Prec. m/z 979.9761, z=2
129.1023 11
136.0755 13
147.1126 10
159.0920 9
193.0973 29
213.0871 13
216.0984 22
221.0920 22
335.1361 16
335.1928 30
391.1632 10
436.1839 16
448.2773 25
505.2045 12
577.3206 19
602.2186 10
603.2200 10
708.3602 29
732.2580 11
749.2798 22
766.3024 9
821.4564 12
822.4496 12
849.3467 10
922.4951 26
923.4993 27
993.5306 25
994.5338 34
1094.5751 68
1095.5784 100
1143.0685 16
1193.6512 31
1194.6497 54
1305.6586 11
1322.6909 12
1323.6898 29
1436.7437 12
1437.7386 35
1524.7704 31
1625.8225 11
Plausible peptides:
* GYNTSNEVTATIMELSTK [0.99]
Monoisotopic mass: 1957.9303 Da
Precursor mass error: +3.8 ppm
Bonds covered: 14 of 17
Protein match: 3-hydroxybutyryl-CoA dehydrogenase (Celly_3277, F0RF77)
Measured neutral mass: 1957.938 Da
Order not shown by the fragments: G1-Y2, T11-I12, S16-T17
Interpreted peaks: y1-H2O+ at 129.10 | Imm-Y at 136.08 | y1+ at 147.11 | a2+ at 193.10 | internal-NT at 216.10 | b2+ at 221.09 | b3+ at 335.14 | y3+ at 335.19 | b4+ at 436.18 | y4+ at 448.28 | b5-H2O+ at 505.20 | y5+ at 577.32 | y6+ at 708.36 | b7-NH3+ at 749.28 | b7+ at 766.30 | y8+ at 922.50 | y8+ M+1 at 923.50 | y9+ at 993.53 | y10+ at 1094.58 | y11+ at 1193.65 | y12-NH3+ at 1305.66 | y12+ at 1322.69 | y13+ at 1436.74

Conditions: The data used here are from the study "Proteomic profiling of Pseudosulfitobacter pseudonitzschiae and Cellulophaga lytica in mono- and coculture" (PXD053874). Species listed for the study: Cellulophaga lytica and Pseudosulfitobacter pseudonitzschiae. Proteolytic enzyme: trypsin. These are HCD spectra acquired on Orbitrap Exploris 480.